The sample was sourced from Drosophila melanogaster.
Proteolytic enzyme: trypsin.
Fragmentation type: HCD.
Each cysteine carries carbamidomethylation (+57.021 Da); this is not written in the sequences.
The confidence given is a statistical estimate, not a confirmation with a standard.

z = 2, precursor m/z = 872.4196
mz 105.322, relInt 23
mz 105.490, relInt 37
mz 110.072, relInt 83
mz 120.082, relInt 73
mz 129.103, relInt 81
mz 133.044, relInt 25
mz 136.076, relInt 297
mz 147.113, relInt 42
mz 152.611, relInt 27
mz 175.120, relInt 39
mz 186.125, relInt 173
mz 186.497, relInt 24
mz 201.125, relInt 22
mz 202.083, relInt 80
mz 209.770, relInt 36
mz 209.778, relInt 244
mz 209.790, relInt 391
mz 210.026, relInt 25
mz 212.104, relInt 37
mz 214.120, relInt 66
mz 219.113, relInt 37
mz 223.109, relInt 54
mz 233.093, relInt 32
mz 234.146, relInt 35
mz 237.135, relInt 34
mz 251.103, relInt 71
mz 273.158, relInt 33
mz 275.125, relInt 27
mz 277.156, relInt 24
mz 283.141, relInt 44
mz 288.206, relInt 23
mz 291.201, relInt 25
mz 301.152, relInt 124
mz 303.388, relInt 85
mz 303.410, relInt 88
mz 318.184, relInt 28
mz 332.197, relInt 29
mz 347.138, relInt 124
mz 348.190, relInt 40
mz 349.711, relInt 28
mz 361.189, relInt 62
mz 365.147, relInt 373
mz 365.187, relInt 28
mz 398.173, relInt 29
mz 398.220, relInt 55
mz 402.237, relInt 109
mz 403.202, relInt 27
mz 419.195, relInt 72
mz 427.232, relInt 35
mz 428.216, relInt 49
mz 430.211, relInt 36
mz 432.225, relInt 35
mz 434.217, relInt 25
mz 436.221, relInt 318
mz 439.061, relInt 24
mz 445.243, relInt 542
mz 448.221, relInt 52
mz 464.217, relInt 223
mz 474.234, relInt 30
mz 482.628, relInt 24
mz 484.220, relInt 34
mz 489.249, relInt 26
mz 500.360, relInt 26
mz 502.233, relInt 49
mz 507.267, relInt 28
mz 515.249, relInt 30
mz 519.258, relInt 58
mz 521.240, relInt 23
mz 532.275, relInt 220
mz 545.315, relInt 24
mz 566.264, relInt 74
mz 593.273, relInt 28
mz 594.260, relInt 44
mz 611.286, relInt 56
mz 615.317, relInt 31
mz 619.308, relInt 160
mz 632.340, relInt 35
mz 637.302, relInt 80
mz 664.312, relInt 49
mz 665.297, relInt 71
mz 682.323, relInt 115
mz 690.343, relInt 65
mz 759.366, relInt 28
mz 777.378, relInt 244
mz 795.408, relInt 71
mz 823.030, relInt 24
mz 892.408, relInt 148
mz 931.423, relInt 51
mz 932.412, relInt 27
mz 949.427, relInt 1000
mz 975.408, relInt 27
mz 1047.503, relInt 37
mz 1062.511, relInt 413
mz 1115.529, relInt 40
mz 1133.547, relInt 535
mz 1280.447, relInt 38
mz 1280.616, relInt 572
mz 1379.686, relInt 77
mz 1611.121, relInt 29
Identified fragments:
y10 949.427
y13 1280.616
y4 445.243
y12 1133.547
y11 1062.511
b3 365.147
a4 436.221
Imm-Y 136.076
y8 777.378
b4 464.217
y5 532.275
int(NV-CO) 186.125
y6 619.308
y9 892.408
b3-H2O 347.138
int(SNV) 301.152
b6 682.323
y1-H2O 129.103
int(SN) 202.083
y14 1379.686
Imm-F 120.082
b2 251.103
b6-NH3 665.297
b7 795.408
int(NV) 214.120
y7 690.343
int(NVF) 361.189
b5 611.286
a2 223.109
int(SNVF) 448.221
y10-H2O 931.423
y4-NH3 428.216
b6-H2O 664.312
int(SNV-H2O) 283.141
b5-NH3 594.260
y1 147.113
y3 348.190
y12-H2O 1115.529
int(PN) 212.104
int(FA) 219.113
y2 234.146
y4-H2O 427.232
int(NVFA) 432.225
b2-H2O 233.093
y5-NH3 515.249
int(FAI) 332.197
y8-H2O 759.366
int(VFA) 318.184
b5-H2O 593.273
Peptide: YSNVFAIGDSASSPNSK (confidence 0.99)
Monoisotopic mass: 1742.8111 Da; Mass error: +7.7 ppm; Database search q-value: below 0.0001; Protein's organism: Drosophila melanogaster